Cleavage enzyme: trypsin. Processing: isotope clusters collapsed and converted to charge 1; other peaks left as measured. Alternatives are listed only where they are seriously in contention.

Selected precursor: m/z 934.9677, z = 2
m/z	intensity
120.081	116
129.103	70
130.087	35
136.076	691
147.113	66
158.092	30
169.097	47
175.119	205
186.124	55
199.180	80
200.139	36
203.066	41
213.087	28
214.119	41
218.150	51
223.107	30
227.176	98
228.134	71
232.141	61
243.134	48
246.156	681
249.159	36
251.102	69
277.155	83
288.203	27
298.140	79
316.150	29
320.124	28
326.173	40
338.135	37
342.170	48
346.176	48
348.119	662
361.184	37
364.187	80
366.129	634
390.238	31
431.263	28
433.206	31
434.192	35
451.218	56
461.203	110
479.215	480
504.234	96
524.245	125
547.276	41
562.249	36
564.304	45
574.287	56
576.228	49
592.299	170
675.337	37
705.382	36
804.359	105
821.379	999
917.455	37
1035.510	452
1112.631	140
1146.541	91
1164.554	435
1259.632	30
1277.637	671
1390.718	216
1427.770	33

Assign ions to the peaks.
m/z 136.08: Y immonium
m/z 158.09: y1-NH3
m/z 169.10: int(PA)
m/z 175.12: y1
m/z 199.18: int(LI-CO)
m/z 203.07: b2
m/z 223.11: int(SY-CO)
m/z 227.18: int(LI)
m/z 243.13: int(LE)
m/z 246.16: y2
m/z 249.16: int(YL-CO)
m/z 251.10: int(SY)
m/z 277.16: int(YL)
m/z 298.14: int(PAE)
m/z 338.14: a3
m/z 346.18: int(SYL-H2O)
m/z 348.12: b3-H2O
m/z 361.18: y3
m/z 364.19: int(SYL)
m/z 366.13: b3
m/z 390.24: int(YLI)
m/z 451.22: a4
m/z 461.20: b4-H2O
m/z 479.22: b4
m/z 524.25: y4
m/z 564.30: a5
m/z 574.29: b5-H2O
m/z 576.23: int(PAEYD)
m/z 592.30: b5
m/z 705.38: b6
m/z 804.36: y7-NH3
m/z 821.38: y7
m/z 917.46: b8-H2O
m/z 1035.51: y9
m/z 1146.54: y10-H2O
m/z 1164.55: y10
m/z 1259.63: y11-H2O
m/z 1277.64: y11
m/z 1390.72: y12

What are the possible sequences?
DSYLILETLPAEYDAR (confidence 99%)

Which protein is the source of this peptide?
26S proteasome regulatory subunit 6A-B (LOC118275405, A0A2H1WL04, Spodoptera frugiperda), residues 145 to 160; it is shared, with other genes numbering 1.

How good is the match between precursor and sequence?
+0.3 ppm, based on a calculated m/z of 934.9675.